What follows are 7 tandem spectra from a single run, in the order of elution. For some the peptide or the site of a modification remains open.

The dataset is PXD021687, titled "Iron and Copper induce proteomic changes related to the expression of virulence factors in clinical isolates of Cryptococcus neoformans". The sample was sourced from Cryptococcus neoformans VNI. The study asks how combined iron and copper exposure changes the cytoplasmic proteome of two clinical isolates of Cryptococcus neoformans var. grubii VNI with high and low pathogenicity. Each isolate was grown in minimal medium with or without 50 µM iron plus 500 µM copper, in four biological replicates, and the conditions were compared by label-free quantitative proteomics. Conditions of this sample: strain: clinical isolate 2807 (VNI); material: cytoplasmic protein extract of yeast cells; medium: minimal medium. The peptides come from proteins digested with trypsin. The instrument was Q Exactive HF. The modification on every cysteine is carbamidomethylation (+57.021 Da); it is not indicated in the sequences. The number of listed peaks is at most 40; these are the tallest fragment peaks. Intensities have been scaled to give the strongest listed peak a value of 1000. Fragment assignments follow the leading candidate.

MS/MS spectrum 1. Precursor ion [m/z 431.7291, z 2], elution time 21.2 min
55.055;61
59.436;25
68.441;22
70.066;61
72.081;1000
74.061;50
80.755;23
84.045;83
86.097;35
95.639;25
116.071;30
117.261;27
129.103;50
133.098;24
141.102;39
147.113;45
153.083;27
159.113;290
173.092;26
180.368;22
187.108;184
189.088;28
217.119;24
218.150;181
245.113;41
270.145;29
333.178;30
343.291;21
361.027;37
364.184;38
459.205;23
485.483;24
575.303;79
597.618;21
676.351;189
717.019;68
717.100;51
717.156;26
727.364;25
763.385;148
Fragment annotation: y1 = 147.113; y2 = 218.150; y3 = 333.178; y5 = 575.303; y6 = 676.351; y7 = 763.385; b2 = 187.108; y1-H2O = 129.103; b3-H2O = 270.145; a2 = 159.113; internal ST = 189.088; internal TE(me)-CO = 217.119; internal TE(me) = 245.113; V immonium = 72.081; T immonium = 74.061
Rank 1: VSTE(me)VDAK (prob. 85%) / anything else (prob. 15%)
Explained intensity: 73% | Order taken from the database: E4-V5

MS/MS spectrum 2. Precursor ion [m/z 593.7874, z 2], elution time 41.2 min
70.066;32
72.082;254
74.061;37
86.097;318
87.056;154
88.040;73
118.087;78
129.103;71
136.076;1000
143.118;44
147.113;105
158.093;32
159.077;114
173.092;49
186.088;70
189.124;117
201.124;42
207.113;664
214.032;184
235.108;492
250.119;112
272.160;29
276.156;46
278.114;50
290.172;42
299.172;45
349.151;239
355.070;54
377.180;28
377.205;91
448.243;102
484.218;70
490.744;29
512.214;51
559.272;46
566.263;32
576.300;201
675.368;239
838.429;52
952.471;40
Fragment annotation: y1 = 147.113; y2 = 290.172; y3 = 377.205; y4 = 448.243; y5 = 576.300; y6 = 675.368; y7 = 838.429; y8 = 952.471; b2 = 235.108; b3 = 349.151; b4 = 512.214; y1-H2O = 129.103; y2-H2O = 272.160; y5-NH3 = 559.272; a2 = 207.113; a4 = 484.218; internal AN-CO = 158.093; internal AS = 159.077; internal AN = 186.088; internal NY-CO = 250.119; internal NY = 278.114; internal VQA = 299.172; internal NYV = 377.180; V immonium = 72.082; N immonium = 87.056; Y immonium = 136.076
Rank 1: YANYVQASE(me)K (prob. 90%)
Explained intensity: 79% | Order taken from the database: Y1-A2

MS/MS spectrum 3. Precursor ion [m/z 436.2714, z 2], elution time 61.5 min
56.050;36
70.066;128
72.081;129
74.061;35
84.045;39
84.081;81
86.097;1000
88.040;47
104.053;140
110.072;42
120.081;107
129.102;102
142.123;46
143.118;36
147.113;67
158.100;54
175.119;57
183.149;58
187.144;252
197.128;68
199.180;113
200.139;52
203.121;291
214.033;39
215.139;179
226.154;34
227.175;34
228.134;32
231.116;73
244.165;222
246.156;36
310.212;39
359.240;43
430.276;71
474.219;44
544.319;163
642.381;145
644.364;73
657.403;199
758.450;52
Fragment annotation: y1 = 175.119; y2 = 246.156; y3 = 359.240; y4 = 430.276; y5 = 544.319; y6 = 657.403; y7 = 758.450; b2 = 215.139; b2-H2O = 197.128; b3-H2O = 310.212; a2 = 187.144; internal LN-CO = 200.139; internal LN = 228.134; T immonium = 74.061; L/I immonium = 86.097
Rank 1: LTLNALAR (prob. 99%)
Explained intensity: 51% | Peptide ends: one end was not made by the enzyme | Order taken from the database: none

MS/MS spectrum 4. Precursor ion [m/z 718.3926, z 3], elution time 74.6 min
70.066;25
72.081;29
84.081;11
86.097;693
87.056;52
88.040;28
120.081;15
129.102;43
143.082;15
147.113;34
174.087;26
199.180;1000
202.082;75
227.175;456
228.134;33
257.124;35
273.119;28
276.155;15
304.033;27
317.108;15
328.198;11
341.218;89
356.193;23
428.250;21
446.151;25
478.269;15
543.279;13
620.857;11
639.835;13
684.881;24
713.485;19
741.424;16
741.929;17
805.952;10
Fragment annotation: y1 = 147.113; y2 = 276.155; y9++ = 478.269; y12++ = 620.857; y13++ = 684.881; y14++ = 741.424; y15++ = 805.952; b2 = 227.175; b3 = 341.218; b4 = 428.250; b5 = 543.279; y1-H2O = 129.102; a2 = 199.180; internal NS-CO = 174.087; internal NS = 202.082; internal IN = 228.134; internal AGQ = 257.124; internal NSD = 317.108; internal GQAV = 356.193; internal NSDE = 446.151; P immonium = 70.066; V immonium = 72.081; K-NH3 immonium = 84.081; L/I immonium = 86.097; N immonium = 87.056; D immonium = 88.040; y14++ iso1 = 741.929
Rank 1: LINSDEIQSVVRPAGQAVQ(deam)K (prob. 90%) / LINSDEIQSVVRPAGQ(deam)AVQK (prob. 5%)
Explained intensity: 96% | Order taken from the database: S9-V11, R12-V18

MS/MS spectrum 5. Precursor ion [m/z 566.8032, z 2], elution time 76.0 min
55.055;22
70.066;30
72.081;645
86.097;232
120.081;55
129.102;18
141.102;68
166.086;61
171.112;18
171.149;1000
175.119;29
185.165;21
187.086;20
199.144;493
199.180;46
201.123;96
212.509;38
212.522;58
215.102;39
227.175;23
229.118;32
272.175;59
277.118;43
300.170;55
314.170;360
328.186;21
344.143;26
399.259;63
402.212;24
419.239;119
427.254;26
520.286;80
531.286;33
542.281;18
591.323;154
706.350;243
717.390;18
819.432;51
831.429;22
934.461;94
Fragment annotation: y1 = 175.119; y3 = 419.239; y4 = 520.286; y5 = 591.323; y6 = 706.350; y7 = 819.432; y8 = 934.461; b2 = 199.144; b3 = 314.170; b4 = 427.254; b5 = 542.281; y3-NH3 = 402.212; a2 = 171.149; a4 = 399.259; internal DI-CO = 201.123; internal VD = 215.102; internal DI = 229.118; internal VDI = 328.186; internal DID = 344.143; P immonium = 70.066; V immonium = 72.081; L/I immonium = 86.097; F immonium = 120.081
Rank 1: VVDIDATPFR (prob. 99%)
Explained intensity: 86% | Peptide ends: one end was not made by the enzyme | Order taken from the database: P8-F9

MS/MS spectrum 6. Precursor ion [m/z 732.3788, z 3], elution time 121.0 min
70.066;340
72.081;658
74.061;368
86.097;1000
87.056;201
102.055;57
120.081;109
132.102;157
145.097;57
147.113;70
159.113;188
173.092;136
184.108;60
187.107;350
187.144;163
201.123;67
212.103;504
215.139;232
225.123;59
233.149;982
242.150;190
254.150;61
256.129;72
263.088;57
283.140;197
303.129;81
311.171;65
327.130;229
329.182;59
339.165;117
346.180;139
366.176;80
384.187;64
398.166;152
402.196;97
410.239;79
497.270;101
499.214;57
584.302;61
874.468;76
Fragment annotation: y1 = 132.102; y2 = 233.149; b2 = 187.107; b5 = 402.196; y2-H2O = 215.139; y5-H2O = 497.270; b3-H2O = 256.129; b5-H2O = 384.187; b7-H2O = 584.302; a2 = 159.113; internal AT-CO = 145.097; internal AT = 173.092; internal PN-CO = 184.108; internal SI = 201.123; internal PN = 212.103; internal PNA = 283.140; internal SSGA = 303.129; internal DPN = 327.130; internal GASI = 329.182; internal DPNA = 398.166; P immonium = 70.066; V immonium = 72.081; T immonium = 74.061; L/I immonium = 86.097; N immonium = 87.056; E immonium = 102.055
Rank 1: VSSGASIIEEIHSAAIDPNATL (prob. 60%) / anything else (prob. 40%)

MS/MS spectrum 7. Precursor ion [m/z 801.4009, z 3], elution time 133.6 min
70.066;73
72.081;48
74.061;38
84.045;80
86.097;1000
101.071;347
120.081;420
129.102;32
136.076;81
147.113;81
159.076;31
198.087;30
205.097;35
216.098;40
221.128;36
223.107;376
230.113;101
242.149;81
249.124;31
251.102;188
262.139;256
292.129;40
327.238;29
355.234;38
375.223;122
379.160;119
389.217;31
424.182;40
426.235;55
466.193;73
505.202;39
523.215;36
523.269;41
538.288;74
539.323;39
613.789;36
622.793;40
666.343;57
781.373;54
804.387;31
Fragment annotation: y1 = 147.113; y1++ = 74.061; y2 = 262.139; y3 = 375.223; y4 = 538.288; y6 = 666.343; y7 = 781.373; y12++ = 622.793; b2 = 251.102; b3 = 379.160; b4 = 466.193; b5 = 523.215; b8 = 804.387; y1-H2O = 129.102; y12-H2O++ = 613.789; b5-H2O = 505.202; a2 = 223.107; internal GT = 159.076; internal QS-H2O = 198.087; internal FG = 205.097; internal QS = 216.098; internal IGA = 242.149; internal YQ = 292.129; internal ALIG = 355.234; internal GAIF = 389.217; P immonium = 70.066; Q-NH3 immonium = 84.045; L/I immonium = 86.097; Q immonium = 101.071; F immonium = 120.081; Y immonium = 136.076
Rank 1: SYQSGPALIGAIFGTGTN(deam)GAYIDK (prob. 98%)
Explained intensity: 90% | Order taken from the database: S1-Y2, P6-L8, I9-I12, F13-T17, G19-A20